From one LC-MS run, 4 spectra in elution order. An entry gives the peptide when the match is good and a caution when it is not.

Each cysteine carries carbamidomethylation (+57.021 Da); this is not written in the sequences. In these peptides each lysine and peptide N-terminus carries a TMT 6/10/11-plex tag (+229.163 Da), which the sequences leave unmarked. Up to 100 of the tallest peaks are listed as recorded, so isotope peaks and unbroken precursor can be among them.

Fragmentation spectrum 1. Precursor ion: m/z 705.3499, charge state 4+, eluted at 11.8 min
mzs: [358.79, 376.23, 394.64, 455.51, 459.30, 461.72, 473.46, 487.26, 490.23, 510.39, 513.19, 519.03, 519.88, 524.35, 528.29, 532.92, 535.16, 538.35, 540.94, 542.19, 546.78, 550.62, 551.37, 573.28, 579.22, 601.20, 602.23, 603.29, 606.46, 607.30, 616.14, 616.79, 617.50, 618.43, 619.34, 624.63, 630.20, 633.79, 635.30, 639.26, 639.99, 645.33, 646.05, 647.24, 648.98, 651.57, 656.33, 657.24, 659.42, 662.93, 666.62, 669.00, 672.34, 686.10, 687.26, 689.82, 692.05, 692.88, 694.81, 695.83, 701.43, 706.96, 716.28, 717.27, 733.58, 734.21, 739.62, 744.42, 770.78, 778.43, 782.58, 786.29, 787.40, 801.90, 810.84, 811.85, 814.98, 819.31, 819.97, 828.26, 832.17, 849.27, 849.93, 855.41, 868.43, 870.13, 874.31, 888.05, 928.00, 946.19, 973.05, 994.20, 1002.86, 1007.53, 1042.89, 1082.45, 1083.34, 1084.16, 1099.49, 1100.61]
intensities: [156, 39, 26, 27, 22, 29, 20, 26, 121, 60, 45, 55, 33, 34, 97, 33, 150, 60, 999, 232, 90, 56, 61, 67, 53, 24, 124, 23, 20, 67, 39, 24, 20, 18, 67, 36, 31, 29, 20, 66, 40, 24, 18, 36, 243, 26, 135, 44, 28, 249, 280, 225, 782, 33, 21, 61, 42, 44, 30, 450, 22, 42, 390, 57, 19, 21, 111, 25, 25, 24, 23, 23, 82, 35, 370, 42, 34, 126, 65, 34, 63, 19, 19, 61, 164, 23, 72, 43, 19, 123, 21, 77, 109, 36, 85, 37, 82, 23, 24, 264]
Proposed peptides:
1) QEDTENHPKT[Phospho]PESAPENK | 99%
Mass error: -3.0 ppm
Explained intensity: 45%
Backbone bonds with an ion: 10 of 17
Assignments: 376.23 (y_1), 490.23 (y_2), 619.34 (y_3), 716.28 (y_4), 358.79 (y_4^2), 787.40 (y_5), 868.43 (y_11^2), 662.93 (y_13^3), 739.62 (y_15^3), 487.26 (b_2), 602.23 (b_3), 1083.34 (b_7), 542.19 (b_7^2), 648.98 (b_12^3), 1082.45 (y_8-H2O), 810.84 (b_10-H3PO4^2), 1002.86 (b_14-H3PO4^2), 1042.89 (b_14-H2O^2), 540.94 (b_10-H3PO4^3 or y_10-H2O^3), 1100.61 (b_15^2 or y_8), 603.29 (b_3 M+1), 717.27 (y_4 M+1), 1084.16 (b_7 M+1)

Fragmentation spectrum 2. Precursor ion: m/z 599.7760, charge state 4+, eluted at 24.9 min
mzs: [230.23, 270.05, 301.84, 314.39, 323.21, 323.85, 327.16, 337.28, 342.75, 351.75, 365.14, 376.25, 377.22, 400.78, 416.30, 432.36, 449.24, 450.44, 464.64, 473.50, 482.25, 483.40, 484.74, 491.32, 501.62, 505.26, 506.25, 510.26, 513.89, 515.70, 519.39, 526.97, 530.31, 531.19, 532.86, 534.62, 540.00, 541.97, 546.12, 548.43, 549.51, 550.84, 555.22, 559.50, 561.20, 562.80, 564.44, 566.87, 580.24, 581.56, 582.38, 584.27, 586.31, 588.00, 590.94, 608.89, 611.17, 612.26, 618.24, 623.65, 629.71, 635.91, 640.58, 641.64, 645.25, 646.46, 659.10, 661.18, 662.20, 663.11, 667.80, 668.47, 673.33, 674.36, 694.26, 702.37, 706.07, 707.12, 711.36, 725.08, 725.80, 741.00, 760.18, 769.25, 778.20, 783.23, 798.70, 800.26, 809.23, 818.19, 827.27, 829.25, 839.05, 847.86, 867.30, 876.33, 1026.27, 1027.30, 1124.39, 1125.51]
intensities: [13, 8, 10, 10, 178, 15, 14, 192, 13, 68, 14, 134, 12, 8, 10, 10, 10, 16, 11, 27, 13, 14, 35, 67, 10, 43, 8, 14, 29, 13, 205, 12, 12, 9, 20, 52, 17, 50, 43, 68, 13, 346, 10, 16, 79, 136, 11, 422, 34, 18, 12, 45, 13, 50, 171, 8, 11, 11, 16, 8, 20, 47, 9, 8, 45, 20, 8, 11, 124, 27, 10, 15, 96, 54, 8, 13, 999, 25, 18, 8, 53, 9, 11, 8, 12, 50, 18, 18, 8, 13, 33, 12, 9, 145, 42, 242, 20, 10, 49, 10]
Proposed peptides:
1) SKPSS[Phospho]S[Phospho]EEDEGPGDK | 35%
2) SKPS[Phospho]SS[Phospho]EEDEGPGDK | 30%
3) SKPS[Phospho]S[Phospho]SEEDEGPGDK | 30%
Assignments (best match): 376.25 (y_1), 491.32 (y_2), 645.25 (y_4), 323.21 (y_4^2), 351.75 (y_5^2), 725.80 (b_8^2), 783.23 (b_9^2), 847.86 (b_10^2), 827.27 (b_11-H3PO4^2), 876.33 (b_11^2 or b_12-H3PO4^2), 377.22 (y_1 M+1)

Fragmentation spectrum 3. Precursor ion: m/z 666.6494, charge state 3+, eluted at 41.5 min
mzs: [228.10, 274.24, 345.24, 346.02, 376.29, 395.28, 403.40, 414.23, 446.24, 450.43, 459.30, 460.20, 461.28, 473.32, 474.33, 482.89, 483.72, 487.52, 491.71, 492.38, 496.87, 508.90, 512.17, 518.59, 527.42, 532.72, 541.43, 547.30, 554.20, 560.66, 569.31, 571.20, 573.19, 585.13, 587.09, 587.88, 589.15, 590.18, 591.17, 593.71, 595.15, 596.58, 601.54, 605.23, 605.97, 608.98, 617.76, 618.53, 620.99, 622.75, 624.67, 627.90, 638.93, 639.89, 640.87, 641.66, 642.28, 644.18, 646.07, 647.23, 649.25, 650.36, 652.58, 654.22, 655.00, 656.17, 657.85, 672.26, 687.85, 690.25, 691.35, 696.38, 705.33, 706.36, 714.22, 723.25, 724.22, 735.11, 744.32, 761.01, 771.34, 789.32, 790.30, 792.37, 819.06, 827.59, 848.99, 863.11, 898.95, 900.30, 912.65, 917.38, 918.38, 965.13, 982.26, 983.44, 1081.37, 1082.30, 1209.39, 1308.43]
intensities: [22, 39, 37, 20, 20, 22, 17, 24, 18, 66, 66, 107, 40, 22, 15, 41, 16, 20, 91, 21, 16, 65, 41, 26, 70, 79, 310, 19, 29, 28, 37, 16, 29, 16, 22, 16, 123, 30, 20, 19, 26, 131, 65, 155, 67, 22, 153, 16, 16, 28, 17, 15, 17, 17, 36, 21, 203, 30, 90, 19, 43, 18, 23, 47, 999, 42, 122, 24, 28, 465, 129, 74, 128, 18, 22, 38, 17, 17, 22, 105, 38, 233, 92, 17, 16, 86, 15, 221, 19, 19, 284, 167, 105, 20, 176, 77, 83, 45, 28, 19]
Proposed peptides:
1) TT[Phospho]PNSGDVQVTEDAVR | 60%
2) T[Phospho]TPNSGDVQVTEDAVR | 40%
Assignments (best match): 274.24 (y_2), 345.24 (y_3), 460.20 (y_4), 589.15 (y_5), 690.25 (y_6), 789.32 (y_7), 917.38 (y_8), 459.30 (y_8^2), 508.90 (y_9^2), 512.17 (b_2), 723.25 (b_4), 982.26 (b_7), 1081.37 (b_8), 541.43 (b_8^2), 1209.39 (b_9), 605.23 (b_9^2), 655.00 (b_10^2), 827.59 (b_13^2), 912.65 (b_15^2), 672.26 (y_6-H2O), 771.34 (y_7-H2O), 414.23 (b_2-H3PO4), 492.38 (b_8-H3PO4^2), 605.97 (b_10-H3PO4^2), 761.01 (b_12-H2O^2), 705.33 (b_11^2 or b_4-H2O), 863.11 (b_14^2 or b_15-H3PO4^2), 461.28 (y_4 M+1), 590.18 (y_5 M+1), 691.35 (y_6 M+1), 724.22 (b_4 M+1), 790.30 (y_7 M+1), 918.38 (y_8 M+1), 1082.30 (b_8 M+1)

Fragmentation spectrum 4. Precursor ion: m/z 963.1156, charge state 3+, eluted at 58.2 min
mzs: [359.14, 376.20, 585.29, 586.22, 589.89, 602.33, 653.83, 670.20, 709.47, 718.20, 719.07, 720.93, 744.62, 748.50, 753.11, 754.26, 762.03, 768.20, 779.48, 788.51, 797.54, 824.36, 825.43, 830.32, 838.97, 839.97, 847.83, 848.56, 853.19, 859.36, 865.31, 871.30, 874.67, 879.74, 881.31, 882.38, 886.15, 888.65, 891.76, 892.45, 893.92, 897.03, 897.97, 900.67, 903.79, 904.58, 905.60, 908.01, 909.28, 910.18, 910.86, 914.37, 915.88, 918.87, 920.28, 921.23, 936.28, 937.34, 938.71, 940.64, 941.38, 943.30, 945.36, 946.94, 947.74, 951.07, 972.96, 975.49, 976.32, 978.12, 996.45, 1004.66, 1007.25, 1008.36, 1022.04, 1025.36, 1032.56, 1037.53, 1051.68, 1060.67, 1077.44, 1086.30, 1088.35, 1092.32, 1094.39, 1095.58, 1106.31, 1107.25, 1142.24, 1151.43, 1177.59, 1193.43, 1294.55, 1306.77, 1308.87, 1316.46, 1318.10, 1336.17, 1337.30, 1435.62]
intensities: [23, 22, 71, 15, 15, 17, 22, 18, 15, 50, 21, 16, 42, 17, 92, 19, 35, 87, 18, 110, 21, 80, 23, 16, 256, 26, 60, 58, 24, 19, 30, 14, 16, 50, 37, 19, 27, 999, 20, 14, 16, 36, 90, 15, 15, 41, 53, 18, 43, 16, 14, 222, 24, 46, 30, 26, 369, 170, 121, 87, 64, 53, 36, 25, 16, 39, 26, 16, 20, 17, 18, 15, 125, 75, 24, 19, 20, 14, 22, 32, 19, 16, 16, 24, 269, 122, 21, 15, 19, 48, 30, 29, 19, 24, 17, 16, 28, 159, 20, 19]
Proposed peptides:
1) EPEPAAGPQAEESATVSAPAPMS[Phospho]PTR | 90%
2) EPEPAAGPQAEESATVSAPAPMSPT[Phospho]R | 10%
Mass error: -2.1 ppm
Explained intensity: 56%
Backbone bonds with an ion: 10 of 25
Assignments (best match): 768.20 (y_6), 936.28 (y_8), 1007.25 (y_9), 1094.39 (y_10), 1193.43 (y_11), 359.14 (b_1), 585.29 (b_3), 824.36 (b_6), 881.31 (b_7), 1177.59 (b_10), 940.64 (b_17^2), 909.28 (y_9-H3PO4), 788.51 (b_14-H2O^2), 888.65 (b_16-H2O^2), 753.11 (b_5 or b_13-H2O^2), 838.97 (b_15-H2O^2 or y_7), 586.22 (b_3 M+1), 825.43 (b_6 M+1), 882.38 (b_7 M+1), 910.18 (y_9-H3PO4 M+1), 937.34 (y_8 M+1), 1008.36 (y_9 M+1), 1095.58 (y_10 M+1)

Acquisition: The sample was taken from Homo sapiens. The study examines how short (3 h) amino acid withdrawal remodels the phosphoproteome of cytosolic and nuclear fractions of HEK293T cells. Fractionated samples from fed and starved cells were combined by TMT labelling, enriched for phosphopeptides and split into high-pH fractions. The sample: strain: HEK293T; material: cells; extract: phosphopeptide enrichment (Fe-NTA); fraction: 2. The proteins had been digested by trypsin. The spectra come from Orbitrap Fusion Lumos, and fragmentation was by CID. The fragment scans are low resolution (about ±0.5 m/z).